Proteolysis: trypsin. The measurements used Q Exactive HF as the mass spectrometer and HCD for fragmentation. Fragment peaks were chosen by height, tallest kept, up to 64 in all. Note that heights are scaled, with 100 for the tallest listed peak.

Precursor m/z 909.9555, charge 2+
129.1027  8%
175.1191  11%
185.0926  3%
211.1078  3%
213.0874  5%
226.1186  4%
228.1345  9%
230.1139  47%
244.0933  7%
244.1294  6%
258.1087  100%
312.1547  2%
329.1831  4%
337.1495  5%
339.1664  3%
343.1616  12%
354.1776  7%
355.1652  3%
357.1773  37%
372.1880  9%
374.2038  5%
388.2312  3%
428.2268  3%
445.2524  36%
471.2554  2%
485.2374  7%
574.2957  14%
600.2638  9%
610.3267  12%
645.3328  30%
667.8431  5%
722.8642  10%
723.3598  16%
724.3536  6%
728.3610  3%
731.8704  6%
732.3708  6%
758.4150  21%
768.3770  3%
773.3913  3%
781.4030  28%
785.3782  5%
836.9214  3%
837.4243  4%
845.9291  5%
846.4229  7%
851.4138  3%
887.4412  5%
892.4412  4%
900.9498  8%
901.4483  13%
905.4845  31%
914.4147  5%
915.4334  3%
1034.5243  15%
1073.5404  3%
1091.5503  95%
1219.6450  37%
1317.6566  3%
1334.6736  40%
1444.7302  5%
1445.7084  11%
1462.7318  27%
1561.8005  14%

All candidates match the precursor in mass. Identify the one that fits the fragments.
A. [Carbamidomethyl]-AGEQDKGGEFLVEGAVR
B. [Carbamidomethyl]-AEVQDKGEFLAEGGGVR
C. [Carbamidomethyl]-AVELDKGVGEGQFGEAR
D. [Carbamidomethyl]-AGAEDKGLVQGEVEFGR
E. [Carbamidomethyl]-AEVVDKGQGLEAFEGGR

(B)

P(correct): 0.85
What each peak is:
  258.11 b2
  1091.55 y11
  230.11 a2
  1334.67 y13
  357.18 b3
  1219.65 y12
  445.25 y5
  905.48 y9
  645.33 y7
  781.40 y15++
  1462.73 y14
  758.42 y8
  723.36 y14-NH3++
  1034.52 y10
  574.30 y6
  1561.80 y15
  901.45 precursor-NH3++
  610.33 y12++
  343.16 int VQD
  175.12 y1
  1445.71 y14-NH3
  722.86 y14-H2O++
  600.26 b5
  228.13 int VQ
  372.19 int QDK
  900.95 precursor-H2O++
  244.09 int QD
  485.24 b4
  732.37 y14++ isotope
  731.87 y14++
  244.13 int DK
  845.93 y16++
  1444.73 y14-H2O
  914.41 b8
  785.38 b7
  667.84 y13++
  329.18 a3
  837.42 y16-H2O++ isotope
  428.23 y5-NH3
  1317.66 y13-NH3
  339.17 b3-H2O
  388.23 y4
  1073.54 y11-H2O
  836.92 y16-H2O++
  728.36 b6
  471.26 int VQDK